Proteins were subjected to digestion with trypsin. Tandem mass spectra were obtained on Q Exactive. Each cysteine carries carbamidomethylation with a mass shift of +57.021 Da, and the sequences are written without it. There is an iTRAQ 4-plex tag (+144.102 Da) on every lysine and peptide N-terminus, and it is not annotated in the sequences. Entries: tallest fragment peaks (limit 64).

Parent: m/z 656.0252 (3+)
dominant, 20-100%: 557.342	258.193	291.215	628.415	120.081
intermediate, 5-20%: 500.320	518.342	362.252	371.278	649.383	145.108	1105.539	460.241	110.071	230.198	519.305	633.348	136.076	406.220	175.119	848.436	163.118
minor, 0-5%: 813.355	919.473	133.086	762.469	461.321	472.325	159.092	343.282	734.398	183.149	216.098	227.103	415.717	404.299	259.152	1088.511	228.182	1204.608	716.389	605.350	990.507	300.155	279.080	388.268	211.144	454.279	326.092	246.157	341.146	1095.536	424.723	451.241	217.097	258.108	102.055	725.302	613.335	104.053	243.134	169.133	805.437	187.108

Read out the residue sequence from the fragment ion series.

Given a precursor m/z of 656.0252 and a charge of 3+, the neutral mass equals 1965.054 Da.

y series read C-terminus first; origin at water plus a proton (19.018):
y1 291.215: +272.197 = K(+144.10)
y2 362.252: +71.037 = A
y3 461.321: +99.069 = V
y4 518.342: +57.021 = G
y5 649.383: +131.041 = M
y6 762.469: +113.086 = L/I
From the final y ion to the full peptide (MH+): 1203.59 = residues not identified by this step

Beginning at a proton (1.007), read the b ions from the N-terminus:
b1 259.152: +258.145 = N with the terminal +144.10
b2 406.220: +147.068 = F
b3 519.305: +113.085 = L/I
b4 633.348: +114.043 = N
b5 734.398: +101.050 = T
b6 848.436: +114.038 = N
b7 919.473: +71.037 = A
b8 990.507: +71.034 = A
b9 1105.539: +115.032 = D
b10 1204.608: +99.069 = V

The match is NFINTNAADVIMGVAK (calculated mass 1965.060 Da). The ladders do not distinguish L from I.

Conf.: secure
Ions assigned: {"imm(M)": 104.053, "imm(F)": 120.081, "whole tag": 145.108, "int(AAD)": 258.108, "b(1)": 259.152, "y(1)": 291.215, "y(2)": 362.252, "b(2)": 406.220, "y(3)": 461.321, "y(4)": 518.342, "b(3)": 519.305, "a(4)": 605.350, "b(4)": 633.348, "y(5)": 649.383, "b(5)-18": 716.389, "b(5)": 734.398, "y(6)": 762.469, "b(6)": 848.436, "b(7)": 919.473, "b(8)": 990.507, "b(9)-17": 1088.511, "b(9)": 1105.539, "b(10)": 1204.608}